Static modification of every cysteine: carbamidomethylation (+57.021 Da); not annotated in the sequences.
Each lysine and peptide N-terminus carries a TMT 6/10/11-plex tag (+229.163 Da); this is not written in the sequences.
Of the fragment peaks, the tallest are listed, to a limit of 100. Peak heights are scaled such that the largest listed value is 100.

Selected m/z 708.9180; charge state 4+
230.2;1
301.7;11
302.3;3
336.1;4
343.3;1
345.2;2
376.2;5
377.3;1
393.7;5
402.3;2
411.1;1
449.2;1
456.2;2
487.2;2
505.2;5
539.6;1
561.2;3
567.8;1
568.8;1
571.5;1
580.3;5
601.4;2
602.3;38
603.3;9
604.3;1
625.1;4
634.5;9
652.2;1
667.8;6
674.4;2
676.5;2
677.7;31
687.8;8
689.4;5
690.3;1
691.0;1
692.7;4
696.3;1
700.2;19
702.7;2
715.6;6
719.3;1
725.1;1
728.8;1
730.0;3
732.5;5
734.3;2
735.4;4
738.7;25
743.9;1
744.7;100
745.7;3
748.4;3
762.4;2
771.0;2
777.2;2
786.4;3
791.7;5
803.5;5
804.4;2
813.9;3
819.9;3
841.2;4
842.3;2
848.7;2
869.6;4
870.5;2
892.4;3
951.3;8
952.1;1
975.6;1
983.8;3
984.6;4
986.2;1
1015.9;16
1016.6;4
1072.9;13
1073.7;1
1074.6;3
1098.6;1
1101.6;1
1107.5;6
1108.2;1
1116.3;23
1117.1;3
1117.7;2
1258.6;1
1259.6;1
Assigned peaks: y1 at 376.2 | y2 at 505.2 | y3 at 602.3 | y3++ at 301.7 | y4 at 689.4 | y4++ at 345.2 | y5 at 803.5 | y10++ at 700.2 | b10++ at 791.7 | b12++ at 869.6 | b13+++ at 634.5 | b14++ at 1015.9 | b14+++ at 677.7 | b15++ at 1072.9 | b16++ at 1116.3 | b16+++ at 744.7 | y5-NH3 at 786.4 | b16-H2O+++ or b16-NH3+++ at 738.7 | y1 13C at 377.3 | y3 13C at 603.3 | y4 13C at 690.3 | y5 13C at 804.4
Proposed sequence: IKPTRPLGLFVGYENSPEK - 99%
Modifications: only the fixed ones
Bonds covered: 9 of 18
Protein match: medium-chain acyl-CoA ligase (Acsm1, A0A0G2K125)
Location: 500-518
Order not fixed by the main ion series: I1-L9, V11-G12

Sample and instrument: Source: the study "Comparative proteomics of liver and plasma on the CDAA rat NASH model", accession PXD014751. The sample originates from Rattus norvegicus. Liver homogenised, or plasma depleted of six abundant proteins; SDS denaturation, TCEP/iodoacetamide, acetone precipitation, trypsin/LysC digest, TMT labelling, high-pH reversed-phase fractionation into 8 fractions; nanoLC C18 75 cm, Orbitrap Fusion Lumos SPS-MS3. Sample conditions: strain: Han Wistar (RjHan:WI); time: 12 weeks on diet; diet: CDAA and CSAA animals mixed in one TMT plex. The digest was prepared with trypsin. Acquisition details: instrument Orbitrap Fusion Lumos, fragmentation CID. Expect fragment mass errors of up to 0.5 m/z.